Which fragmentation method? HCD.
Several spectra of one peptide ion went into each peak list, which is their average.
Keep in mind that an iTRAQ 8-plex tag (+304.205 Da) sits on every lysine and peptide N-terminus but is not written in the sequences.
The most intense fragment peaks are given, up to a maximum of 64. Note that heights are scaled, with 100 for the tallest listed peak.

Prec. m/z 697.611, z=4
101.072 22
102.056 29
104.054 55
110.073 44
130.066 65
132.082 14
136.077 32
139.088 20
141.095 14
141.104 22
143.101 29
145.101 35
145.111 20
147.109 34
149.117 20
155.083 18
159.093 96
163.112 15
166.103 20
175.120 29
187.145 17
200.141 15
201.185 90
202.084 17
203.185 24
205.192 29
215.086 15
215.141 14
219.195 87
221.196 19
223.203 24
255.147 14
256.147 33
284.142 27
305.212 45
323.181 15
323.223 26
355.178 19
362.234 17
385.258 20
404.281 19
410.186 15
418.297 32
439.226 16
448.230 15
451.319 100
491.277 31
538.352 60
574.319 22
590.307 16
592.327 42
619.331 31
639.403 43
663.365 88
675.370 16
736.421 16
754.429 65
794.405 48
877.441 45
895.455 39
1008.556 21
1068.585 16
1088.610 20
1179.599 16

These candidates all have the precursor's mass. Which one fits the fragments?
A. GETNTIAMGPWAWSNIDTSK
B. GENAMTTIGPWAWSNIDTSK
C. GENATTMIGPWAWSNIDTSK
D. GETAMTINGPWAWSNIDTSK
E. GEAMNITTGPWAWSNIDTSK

Answer: D (GETAMTINGPWAWSNIDTSK). A count of matched b and y ions gives 10 for A, 9 for B, 9 for C, 12 for D and 9 for E.

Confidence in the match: secure
Identified fragments: 451.319 (y1), 538.352 (y2), 639.403 (y3), 754.429 (y4), 1068.585 (y7), 362.234 (b1), 491.277 (b2), 592.327 (b3), 663.365 (b4), 794.405 (b5), 895.455 (b6), 1179.599 (b9), 736.421 (y4-18), 619.331 (y8-17^2), 574.319 (b3-18), 877.441 (b6-18), 155.083 (int GP), 187.145 (int TI-28), 202.084 (int SN), 215.141 (int TI), 256.147 (int PW-28), 284.142 (int PW), 355.178 (int PWA), 102.056 (E immonium), 104.054 (M immonium), 159.093 (W immonium), 305.212 (whole tag)